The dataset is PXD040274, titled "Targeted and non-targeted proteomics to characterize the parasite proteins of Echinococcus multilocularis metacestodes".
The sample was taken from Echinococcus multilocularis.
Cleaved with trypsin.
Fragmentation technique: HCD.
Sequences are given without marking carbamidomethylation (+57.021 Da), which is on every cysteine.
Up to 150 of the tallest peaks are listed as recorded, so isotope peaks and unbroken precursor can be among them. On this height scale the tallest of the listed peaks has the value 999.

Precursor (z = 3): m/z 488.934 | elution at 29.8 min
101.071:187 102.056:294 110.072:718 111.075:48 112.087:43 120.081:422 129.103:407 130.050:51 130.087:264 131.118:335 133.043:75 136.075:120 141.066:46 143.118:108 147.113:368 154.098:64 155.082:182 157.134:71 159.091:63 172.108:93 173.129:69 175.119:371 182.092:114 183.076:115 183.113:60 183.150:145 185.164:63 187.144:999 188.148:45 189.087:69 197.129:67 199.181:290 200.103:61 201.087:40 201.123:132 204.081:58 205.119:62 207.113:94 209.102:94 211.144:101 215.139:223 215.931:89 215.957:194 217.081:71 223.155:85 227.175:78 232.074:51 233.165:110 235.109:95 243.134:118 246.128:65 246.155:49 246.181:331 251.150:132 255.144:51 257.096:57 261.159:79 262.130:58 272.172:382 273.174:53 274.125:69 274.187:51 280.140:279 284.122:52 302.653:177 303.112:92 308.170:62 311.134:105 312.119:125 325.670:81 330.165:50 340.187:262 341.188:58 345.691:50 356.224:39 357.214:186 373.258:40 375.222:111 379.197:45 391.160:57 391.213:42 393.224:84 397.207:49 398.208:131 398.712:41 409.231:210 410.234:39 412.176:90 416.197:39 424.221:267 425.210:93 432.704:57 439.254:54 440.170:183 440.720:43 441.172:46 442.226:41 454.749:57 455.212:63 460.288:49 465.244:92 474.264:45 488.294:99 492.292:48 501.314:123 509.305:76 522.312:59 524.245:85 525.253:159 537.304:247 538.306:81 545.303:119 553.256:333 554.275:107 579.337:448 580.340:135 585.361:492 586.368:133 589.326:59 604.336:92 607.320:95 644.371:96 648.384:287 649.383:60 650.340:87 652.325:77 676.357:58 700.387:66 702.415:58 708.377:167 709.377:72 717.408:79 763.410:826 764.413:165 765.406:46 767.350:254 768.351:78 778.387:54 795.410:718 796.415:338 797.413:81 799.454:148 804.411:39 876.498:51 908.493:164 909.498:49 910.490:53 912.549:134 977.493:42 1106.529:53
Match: LCAAHIVDPIEVK
Match confidence: 99%
PTMs: only the fixed ones
Monoisotopic mass: 1463.7806 Da
Intensity explained: 22%
Bond coverage: 11 of 12
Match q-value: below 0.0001
Taxon: Echinococcus multilocularis
Measured neutral mass: 1463.780 Da
Order taken from the database: none
Peaks accounted for: imm. H = 110.072; y5 = 585.361; y1-H2O = 129.103; y1 = 147.113; b5 = 553.256; y2 = 246.181; imm. E = 102.056; y1-NH3 = 130.087; y3-H2O = 357.214; y7 = 799.454; y8 = 912.549; y5 13C = 586.368; y3 = 375.222; imm. C(cam) = 133.043; b2 = 274.125; y6 = 700.387; a2 = 246.128; y12++ = 676.357; imm. H 13C = 111.075; b7 = 765.406; b8++ = 440.720; b9 = 977.493; b4 = 416.197